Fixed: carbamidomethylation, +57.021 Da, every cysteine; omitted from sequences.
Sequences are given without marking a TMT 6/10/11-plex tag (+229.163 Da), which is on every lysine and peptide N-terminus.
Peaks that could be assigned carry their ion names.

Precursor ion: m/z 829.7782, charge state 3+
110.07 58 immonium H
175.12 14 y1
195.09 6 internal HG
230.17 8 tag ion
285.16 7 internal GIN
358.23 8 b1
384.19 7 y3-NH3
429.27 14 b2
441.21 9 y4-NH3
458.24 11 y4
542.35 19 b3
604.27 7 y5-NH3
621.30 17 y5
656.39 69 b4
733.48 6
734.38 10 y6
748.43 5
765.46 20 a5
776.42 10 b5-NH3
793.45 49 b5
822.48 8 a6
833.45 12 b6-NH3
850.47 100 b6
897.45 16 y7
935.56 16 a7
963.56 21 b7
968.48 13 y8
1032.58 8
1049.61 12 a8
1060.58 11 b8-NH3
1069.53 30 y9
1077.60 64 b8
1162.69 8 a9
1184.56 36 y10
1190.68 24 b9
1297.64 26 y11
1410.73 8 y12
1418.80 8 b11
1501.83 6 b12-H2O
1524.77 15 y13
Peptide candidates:
1. QAINHGINLLDTAYIYGPER | 0.99
PTMs: only the fixed ones | Elemental formula: C109[13C]4H176N29[15N]O33 | Theoretical neutral mass: 2486.3121 Da | Mass error: +0.3 ppm | Intensity explained: 98% | Precursor neutral mass: 2486.313 Da | Order taken from the database: G17-E19

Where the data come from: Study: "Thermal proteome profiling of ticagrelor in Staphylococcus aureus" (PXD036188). Material from Staphylococcus aureus was analysed. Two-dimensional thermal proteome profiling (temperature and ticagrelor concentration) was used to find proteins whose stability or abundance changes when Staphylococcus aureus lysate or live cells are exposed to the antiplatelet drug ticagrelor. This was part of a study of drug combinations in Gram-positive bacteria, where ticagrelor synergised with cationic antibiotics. Conditions of this sample: tmt mix: ticagrelor doses and temperatures (2D thermal proteome profiling). Proteins were proteolysed with trypsin. MS used: Q Exactive.